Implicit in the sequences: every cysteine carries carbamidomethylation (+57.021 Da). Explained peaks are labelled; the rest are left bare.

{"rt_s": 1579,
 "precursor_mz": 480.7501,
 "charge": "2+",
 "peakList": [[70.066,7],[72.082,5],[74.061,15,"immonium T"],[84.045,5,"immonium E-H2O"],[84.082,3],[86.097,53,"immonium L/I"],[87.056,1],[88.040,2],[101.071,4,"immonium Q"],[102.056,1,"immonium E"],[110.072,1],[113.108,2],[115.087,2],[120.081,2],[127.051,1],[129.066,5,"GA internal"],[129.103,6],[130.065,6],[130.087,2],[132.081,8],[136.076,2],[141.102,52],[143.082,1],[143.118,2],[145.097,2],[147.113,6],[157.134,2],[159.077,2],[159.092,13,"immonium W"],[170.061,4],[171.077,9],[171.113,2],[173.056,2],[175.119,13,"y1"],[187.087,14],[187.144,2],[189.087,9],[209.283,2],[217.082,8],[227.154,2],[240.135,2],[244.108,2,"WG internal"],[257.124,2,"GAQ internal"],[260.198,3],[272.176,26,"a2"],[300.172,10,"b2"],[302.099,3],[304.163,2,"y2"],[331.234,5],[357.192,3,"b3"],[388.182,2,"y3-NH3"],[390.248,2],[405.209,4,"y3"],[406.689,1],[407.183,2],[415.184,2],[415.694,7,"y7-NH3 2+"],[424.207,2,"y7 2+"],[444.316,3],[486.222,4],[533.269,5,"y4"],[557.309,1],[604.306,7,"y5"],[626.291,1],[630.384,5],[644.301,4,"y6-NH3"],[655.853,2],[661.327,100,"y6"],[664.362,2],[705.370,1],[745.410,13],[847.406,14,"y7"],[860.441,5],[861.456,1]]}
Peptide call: LWGAQTER
Confidence: firm
Other candidates: none found
Mods: none; Formula: C42H65N13O13; Share of listed intensity explained: 57%; Cleavages seen: 7 of 7; Measured neutral mass: 959.486 Da; Stretches of unproven order: none

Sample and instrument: The sample comes from Burkholderia sp. H5.7(2011). Proteolysis was carried out with trypsin. The peptides were measured on Q Exactive.